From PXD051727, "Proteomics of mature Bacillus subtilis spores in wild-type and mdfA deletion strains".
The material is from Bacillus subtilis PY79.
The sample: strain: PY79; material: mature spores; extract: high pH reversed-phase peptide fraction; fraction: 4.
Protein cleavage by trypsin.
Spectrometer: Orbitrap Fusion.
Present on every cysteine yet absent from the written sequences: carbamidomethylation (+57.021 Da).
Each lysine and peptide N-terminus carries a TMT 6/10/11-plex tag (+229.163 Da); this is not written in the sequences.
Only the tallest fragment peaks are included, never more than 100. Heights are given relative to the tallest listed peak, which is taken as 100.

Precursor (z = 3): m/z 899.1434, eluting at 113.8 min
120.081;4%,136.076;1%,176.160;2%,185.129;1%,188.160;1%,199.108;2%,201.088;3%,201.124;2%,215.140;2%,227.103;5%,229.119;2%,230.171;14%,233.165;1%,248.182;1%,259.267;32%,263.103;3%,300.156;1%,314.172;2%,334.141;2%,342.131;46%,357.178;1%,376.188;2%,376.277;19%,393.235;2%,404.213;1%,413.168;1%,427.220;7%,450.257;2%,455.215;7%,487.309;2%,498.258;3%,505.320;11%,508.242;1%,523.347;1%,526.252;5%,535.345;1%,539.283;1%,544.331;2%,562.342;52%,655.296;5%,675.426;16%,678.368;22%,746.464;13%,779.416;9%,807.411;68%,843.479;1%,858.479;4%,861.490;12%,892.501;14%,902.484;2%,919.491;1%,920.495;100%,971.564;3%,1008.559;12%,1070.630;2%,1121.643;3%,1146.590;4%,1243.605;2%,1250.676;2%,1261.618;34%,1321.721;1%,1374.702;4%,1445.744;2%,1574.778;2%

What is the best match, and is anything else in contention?
  YGLDEIPEDIAELFDAIGEK (confidence 99%)

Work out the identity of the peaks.
y1 (376.28) | y2 (505.32) | y3 (562.34) | y4 (675.43) | y5 (746.46) | y6 (861.49) | y7 (1008.56) | y8 (1121.64) | y9 (1250.68) | y10 (1321.72) | b1 (393.24) | b2 (450.26) | b4 (678.37) | b5 (807.41) | b6 (920.50) | b8 (1146.59) | b9 (1261.62) | b10 (1374.70) | b11 (1445.74) | b12 (1574.78) | y2-H2O (487.31) | y3-H2O (544.33) | y6-H2O (843.48) | b6-H2O (902.48) | b9-H2O (1243.61) | a3 (535.35) | a5 (779.42) | a6 (892.50) | internal IA (185.13) | internal PE-CO (199.11) | internal AE (201.09) | internal LD-CO (201.12) | internal PE (227.10) | internal LD (229.12) | internal FD (263.10) | internal DIA (300.16) | internal IAE (314.17) | internal FDA (334.14) | internal PED (342.13) | internal DAIG (357.18) | internal LFD (376.19) | internal DEIP (455.22) | internal PEDIA (526.25) | internal PEDIAE (655.30) | imm. F (120.08) | imm. Y (136.08) | tag ion (230.17)

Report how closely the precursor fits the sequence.
Expected m/z 899.1421; deviation +1.4 ppm.

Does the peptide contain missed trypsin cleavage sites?
Count: 0.